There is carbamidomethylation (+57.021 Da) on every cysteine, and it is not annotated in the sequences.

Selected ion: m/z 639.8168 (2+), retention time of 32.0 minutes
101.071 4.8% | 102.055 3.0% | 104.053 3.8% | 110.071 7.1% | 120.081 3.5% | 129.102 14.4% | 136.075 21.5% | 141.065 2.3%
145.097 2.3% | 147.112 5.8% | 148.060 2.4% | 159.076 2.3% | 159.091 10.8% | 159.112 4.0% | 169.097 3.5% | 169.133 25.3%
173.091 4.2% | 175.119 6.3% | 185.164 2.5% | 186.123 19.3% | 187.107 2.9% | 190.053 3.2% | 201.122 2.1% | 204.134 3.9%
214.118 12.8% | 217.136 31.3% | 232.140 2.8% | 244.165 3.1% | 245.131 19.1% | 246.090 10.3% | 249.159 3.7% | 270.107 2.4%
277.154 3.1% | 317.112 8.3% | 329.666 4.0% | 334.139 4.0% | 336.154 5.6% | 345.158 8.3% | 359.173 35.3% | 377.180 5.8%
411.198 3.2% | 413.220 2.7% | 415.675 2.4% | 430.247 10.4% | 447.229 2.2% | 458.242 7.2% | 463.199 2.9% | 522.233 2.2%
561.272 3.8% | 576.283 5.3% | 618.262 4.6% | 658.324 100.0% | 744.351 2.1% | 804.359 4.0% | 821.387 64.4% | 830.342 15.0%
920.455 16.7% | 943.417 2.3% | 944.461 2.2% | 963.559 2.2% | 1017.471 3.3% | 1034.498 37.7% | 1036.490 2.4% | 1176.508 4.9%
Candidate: LMNVYPNNTGR (99%)
Modifications: none | Formula: C54H87N17O17S | Theoretical neutral mass: 1277.6187 Da | Mass error: +0.3 ppm | Share of listed intensity explained: 70% | Bond coverage: 8 of 10 | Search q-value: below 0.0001 | Protein: Trichohyalin-like (LOC116294146, A0A6P8HY01) | Precursor neutral mass: 1277.619 Da
Peaks accounted for:
* 104.053 = M immonium
* 136.075 = Y immonium
* 141.065 = internal-TG-H2O
* 159.076 = internal-TG
* 175.119 = y1
* 186.123 = internal-NV-CO
* 214.118 = internal-NV
* 217.136 = a2
* 232.140 = y2
* 245.131 = b2
* 246.090 = internal-MN
* 329.666 = y6^2+
* 345.158 = internal-MNV
* 359.173 = b3
* 377.180 = internal-NVY
* 411.198 = y7^2+
* 430.247 = a4
* 447.229 = y4
* 458.242 = b4
* 561.272 = y5
* 658.324 = y6
* 804.359 = y7-NH3
* 821.387 = y7
* 920.455 = y8
* 1017.471 = y9-NH3
* 1034.498 = y9

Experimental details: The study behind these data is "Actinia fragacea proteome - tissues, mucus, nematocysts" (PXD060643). Material from Actinia fragacea was analysed. Peptides were produced with trypsin as the protease. MS instrument: Q Exactive HF.